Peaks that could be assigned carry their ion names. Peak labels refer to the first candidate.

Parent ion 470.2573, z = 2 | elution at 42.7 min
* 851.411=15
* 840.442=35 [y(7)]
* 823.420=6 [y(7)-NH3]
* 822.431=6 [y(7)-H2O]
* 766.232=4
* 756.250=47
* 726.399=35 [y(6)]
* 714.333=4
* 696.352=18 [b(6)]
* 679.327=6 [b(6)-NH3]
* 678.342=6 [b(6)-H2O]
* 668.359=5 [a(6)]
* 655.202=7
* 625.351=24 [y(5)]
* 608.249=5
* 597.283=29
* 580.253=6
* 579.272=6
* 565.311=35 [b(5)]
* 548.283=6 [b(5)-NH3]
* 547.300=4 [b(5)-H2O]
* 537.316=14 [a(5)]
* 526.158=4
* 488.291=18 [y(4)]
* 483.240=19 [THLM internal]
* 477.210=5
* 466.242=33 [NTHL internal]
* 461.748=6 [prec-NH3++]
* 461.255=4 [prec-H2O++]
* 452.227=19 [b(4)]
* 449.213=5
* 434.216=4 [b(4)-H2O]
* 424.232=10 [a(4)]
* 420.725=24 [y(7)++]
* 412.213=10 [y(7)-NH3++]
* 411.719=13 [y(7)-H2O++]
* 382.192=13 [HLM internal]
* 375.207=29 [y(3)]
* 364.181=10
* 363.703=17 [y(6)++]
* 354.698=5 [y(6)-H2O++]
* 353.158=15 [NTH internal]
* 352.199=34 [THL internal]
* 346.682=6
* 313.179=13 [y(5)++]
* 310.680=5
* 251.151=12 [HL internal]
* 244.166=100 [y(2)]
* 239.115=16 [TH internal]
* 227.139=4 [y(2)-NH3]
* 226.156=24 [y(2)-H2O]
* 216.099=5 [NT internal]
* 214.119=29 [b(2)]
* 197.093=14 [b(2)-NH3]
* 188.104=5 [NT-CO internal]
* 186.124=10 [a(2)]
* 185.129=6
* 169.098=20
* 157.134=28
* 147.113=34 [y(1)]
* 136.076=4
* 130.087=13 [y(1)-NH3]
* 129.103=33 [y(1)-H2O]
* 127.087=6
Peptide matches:
* VNTHLMPK | 0.99
Mods: none; Chemical formula: C41H70N12O11S; Calculated monoisotopic mass: 938.5008 Da; Precursor error: -0.8 ppm; Observed mass: 938.500 Da

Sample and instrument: The sample originates from Arabidopsis thaliana. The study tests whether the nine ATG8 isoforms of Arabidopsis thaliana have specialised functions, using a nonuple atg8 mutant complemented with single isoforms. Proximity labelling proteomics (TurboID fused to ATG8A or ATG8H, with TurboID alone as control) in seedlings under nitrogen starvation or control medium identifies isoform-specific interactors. Sample conditions: strain: Col-0; material: seedlings, 7-day-old; extract: streptavidin pull-down of biotinylated proteins, on-bead trypsin digest. Digestion enzyme: trypsin. Setup: Orbitrap Exploris 480, HCD.